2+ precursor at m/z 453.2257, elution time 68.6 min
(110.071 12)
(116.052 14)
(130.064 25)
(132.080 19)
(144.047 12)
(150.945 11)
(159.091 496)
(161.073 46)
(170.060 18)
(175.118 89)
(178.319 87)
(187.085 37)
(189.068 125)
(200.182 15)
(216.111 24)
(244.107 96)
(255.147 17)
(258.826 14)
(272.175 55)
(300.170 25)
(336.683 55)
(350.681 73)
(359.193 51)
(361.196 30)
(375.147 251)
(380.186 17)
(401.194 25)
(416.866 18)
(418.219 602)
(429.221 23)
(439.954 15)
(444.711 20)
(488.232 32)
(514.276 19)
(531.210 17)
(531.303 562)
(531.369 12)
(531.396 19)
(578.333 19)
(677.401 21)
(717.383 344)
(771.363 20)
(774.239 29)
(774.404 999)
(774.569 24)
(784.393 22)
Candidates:
- MGWLGWR 0.99
Elemental formula: C43H60N12O8S; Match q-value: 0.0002; Order taken from the database: none
Peak labels: 774.40 is y6, 418.22 is y3, 531.30 is y4, 159.09 is immonium W, 717.38 is y5, 375.15 is b3, 189.07 is b2, 244.11 is int GW, 175.12 is y1, 350.68 is y5-17^2+, 272.18 is int WL-28, 359.19 is y5^2+, 161.07 is a2, 488.23 is b4, 361.20 is y2, 300.17 is int WL, 401.19 is y3-17, 216.11 is int GW-28, 444.71 is prec-17^2+, 514.28 is y4-17

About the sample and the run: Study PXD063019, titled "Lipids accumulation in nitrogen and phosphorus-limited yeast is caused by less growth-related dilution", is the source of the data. The study covers Yarrowia lipolytica and Rhodotorula toruloides. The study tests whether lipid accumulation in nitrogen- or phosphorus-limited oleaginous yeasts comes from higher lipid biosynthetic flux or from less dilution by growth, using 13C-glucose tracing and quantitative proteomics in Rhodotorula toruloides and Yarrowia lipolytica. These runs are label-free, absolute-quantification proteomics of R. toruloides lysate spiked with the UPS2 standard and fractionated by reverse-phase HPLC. Sample details: strain: IFO0880; material: cells; method: label-free data-dependent acquisition, Orbitrap Fusion Lumos. Digested with trypsin. Fragmentation was done with HCD.